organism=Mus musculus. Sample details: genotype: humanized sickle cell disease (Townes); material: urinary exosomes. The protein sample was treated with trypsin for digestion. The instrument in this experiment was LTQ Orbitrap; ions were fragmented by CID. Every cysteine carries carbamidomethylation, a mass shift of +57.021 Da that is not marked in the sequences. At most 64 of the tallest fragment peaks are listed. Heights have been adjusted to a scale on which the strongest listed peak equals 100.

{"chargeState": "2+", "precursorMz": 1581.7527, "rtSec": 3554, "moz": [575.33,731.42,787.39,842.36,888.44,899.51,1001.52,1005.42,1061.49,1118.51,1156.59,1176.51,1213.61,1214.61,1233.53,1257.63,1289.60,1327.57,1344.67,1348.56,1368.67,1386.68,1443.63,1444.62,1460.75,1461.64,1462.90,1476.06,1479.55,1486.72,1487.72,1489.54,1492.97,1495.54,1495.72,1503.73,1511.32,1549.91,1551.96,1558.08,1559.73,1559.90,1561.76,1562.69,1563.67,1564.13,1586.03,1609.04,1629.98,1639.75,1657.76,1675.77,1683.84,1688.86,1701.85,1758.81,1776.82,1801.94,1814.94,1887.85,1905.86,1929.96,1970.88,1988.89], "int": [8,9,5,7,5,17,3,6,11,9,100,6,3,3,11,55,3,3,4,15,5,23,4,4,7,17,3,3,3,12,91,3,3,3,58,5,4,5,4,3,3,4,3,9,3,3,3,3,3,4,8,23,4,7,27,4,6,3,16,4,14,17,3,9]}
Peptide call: GDPGNSSGGIYLDDITLTETPCPAGVWTIR, 99%
Modified residues: only the fixed ones; Formula: C137H212N36O48S; Monoisotopic mass: 3161.4975 Da; Precursor mass error: -2.1 ppm; Matched intensity: 82%; Cleavages seen: 15 of 29; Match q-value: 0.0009; From protein: Meprin A subunit alpha (Mep1a, P28825); Position in protein: 409-438; Species: Mus musculus; Observed mass: 3161.491 Da; Residues whose order the peaks leave open: G1-D2, P3-I10, P21-C22, P23-A24, G25-V26, W27-R30
Assigned peaks: y_4 = 575.33 | y_6 = 731.42 | b_10 = 842.36 | y_8 = 899.51 | b_11 = 1005.42 | b_12 = 1118.51 | y_10 = 1156.59 | b_13 = 1233.53 | y_11 = 1257.63 | b_14 = 1348.56 | y_12-H2O = 1368.67 | y_12 = 1386.68 | b_15-H2O = 1443.63 | b_15-NH3 = 1444.62 | b_15 = 1461.64 | y_28-H2O²⁺ = 1486.72 | y_13 = 1487.72 | y_28²⁺ = 1495.72 | b_16 = 1562.69 | b_17-H2O = 1657.76 | b_17 = 1675.77 | y_15-H2O = 1683.84 | y_15 = 1701.85 | b_18-H2O = 1758.81 | b_18 = 1776.82 | y_16 = 1814.94 | b_19-H2O = 1887.85 | b_19 = 1905.86 | y_17 = 1929.96 | b_20-H2O = 1988.89